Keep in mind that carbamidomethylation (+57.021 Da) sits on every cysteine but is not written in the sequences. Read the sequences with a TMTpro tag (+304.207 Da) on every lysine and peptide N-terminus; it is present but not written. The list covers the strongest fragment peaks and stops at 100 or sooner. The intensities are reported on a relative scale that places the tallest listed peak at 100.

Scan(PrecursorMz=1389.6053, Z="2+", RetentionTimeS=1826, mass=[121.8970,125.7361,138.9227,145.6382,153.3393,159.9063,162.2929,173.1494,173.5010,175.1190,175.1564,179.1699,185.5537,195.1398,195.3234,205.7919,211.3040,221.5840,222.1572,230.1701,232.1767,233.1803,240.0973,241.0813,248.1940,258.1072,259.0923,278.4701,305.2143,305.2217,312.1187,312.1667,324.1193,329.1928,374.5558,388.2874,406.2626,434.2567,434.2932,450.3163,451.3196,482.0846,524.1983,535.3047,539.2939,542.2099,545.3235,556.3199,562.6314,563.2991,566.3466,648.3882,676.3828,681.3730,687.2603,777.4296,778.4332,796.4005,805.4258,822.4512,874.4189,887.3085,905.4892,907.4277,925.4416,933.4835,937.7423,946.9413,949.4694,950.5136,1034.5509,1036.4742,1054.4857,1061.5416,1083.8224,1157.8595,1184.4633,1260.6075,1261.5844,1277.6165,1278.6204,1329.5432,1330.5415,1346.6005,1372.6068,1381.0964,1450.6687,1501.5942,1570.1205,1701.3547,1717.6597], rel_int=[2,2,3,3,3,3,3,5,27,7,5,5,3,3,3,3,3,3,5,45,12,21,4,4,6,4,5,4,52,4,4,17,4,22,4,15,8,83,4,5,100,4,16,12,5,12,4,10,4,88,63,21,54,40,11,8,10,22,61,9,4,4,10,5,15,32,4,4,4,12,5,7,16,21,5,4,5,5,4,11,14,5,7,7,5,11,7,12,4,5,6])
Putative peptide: EELEQQTDGDCDEEDDDK (very high, 99%)
Modified residues: only the fixed ones
Molecular formula: C98[13C]14H174N24[15N]4O51S
Intensity explained: 65%
Precursor neutral mass: 2777.196 Da
Stretches of unproven order: T7-D8, G9-D10, C11-D12
Marked peaks:
  240.10 int. EQ-H2O
  241.08 int. EE-H2O
  258.11 int. EQ
  259.09 int. EE
  305.21 intact tag
  406.26 a1
  434.26 b1
  434.29 y1-NH3
  451.32 y1
  535.30 a2
  563.30 b2
  566.35 y2
  648.39 a3
  676.38 b3
  681.37 y3
  777.43 a4
  796.40 y4
  805.43 b4
  905.49 a5
  907.43 y5-H2O
  925.44 y5
  933.48 b5
  1036.47 y6-H2O
  1054.49 y6
  1061.54 b6
  1277.62 b8
  1278.62 b8 M+1
  1329.54 y8
  1330.54 y8 M+1
  1381.10 parent-NH3^2
  1501.59 y10
  1717.66 y12

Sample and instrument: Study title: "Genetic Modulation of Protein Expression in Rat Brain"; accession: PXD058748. The sample derives from Rattus norvegicus. The sample: material: whole brain. Enzyme used for proteolysis: trypsin. Instrument: Orbitrap Fusion, HCD.